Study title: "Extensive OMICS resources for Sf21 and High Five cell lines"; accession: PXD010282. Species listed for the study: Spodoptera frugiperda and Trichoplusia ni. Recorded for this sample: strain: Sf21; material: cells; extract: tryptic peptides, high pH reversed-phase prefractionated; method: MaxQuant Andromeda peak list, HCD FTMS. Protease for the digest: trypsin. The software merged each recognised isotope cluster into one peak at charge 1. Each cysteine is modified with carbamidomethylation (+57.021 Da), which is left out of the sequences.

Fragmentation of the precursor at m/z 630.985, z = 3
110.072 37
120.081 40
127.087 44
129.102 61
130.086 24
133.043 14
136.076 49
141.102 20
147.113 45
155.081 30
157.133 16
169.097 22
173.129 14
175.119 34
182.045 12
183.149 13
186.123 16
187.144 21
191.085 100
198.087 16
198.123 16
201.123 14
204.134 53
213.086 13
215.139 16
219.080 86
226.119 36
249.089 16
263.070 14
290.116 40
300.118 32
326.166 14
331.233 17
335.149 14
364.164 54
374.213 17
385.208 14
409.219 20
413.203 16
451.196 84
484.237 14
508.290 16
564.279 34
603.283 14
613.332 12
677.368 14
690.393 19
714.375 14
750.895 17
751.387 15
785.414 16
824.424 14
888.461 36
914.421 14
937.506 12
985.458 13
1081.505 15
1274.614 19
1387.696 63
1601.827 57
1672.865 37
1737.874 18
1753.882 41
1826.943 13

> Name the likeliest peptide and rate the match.
M(ox)AATILDRDPNLLSCGK (near certain, 99%)

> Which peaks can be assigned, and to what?
- y1, 147.113
- y2, 204.134
- y3, 364.164
- y4, 451.196
- y5, 564.279
- y6, 677.368
- y11, 1274.614
- y12, 1387.696
- y13²⁺, 750.895
- y14, 1601.827
- y15, 1672.865
- b2, 219.080
- b3, 290.116
- b8, 888.461
- y1-H2O, 129.102
- y1-NH3, 130.086
- y2-H2O, 186.123
- b2-CH4SO, 155.081
- b3-CH4SO, 226.119
- a2, 191.085
- internal-LS-CO, 173.129
- internal-TI-CO, 187.144
- internal-LS, 201.123
- internal-DP, 213.086
- internal-TI, 215.139
- C(cam) immonium, 133.043

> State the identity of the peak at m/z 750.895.
The peak at m/z 750.895 belongs to y13²⁺, i.e. the last 13 residues (ILDRDPNLLSCGK), charge 2+.

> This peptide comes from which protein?
NFX1-type zinc finger-containing protein 1 isoform X1 (LOC118268862, A0A9R0EJV6, Spodoptera frugiperda), residues 446 to 462; number of other genes with the same peptide: 1.

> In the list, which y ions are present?
y1, y2, y3, y4, y5, y6, y11, y12, y13, y14 and y15.